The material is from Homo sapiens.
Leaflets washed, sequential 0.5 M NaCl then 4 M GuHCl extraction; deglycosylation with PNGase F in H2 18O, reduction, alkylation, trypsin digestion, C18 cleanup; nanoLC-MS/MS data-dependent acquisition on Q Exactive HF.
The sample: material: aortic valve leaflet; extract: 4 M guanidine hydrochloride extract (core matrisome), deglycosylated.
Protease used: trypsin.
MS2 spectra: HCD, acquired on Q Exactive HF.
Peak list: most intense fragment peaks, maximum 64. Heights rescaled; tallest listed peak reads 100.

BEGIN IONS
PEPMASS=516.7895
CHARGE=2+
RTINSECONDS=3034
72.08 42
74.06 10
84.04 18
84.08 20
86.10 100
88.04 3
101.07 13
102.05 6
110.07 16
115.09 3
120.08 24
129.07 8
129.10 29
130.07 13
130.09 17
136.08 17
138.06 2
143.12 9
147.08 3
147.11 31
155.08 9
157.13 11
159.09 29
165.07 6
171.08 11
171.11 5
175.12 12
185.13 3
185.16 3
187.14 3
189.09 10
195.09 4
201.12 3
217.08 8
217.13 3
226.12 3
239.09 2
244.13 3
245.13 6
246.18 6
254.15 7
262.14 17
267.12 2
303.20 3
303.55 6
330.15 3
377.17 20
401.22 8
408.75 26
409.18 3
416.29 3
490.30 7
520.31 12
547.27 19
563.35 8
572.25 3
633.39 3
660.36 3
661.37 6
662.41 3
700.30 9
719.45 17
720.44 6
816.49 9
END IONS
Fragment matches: immonium V = 72.08, a1 = 74.06, immonium K-NH3 = 84.08, immonium L/I = 86.10, immonium D = 88.04, immonium F = 120.08, y1-H2O = 129.10, y1-NH3 = 130.09, int IG-CO = 143.12, y1 = 147.11, int PG = 155.08, int IG = 171.11, a2 = 189.09, b2 = 217.08, y2 = 246.18, int PGV = 254.15, y3 = 303.20, int PGVF = 401.22, y8^2+ = 408.75, y4 = 416.29, y5 = 563.35, y6 = 662.41, y7 = 719.45, y8 = 816.49
Peptide: TDPGVFIGVK
Posterior probability: 99%
Mods: none; Chemical formula: C48H77N11O14; Calculated monoisotopic mass: 1031.5651 Da; Precursor mass error: -0.7 ppm; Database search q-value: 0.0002; Taxon: Homo sapiens; Measured neutral mass: 1031.564 Da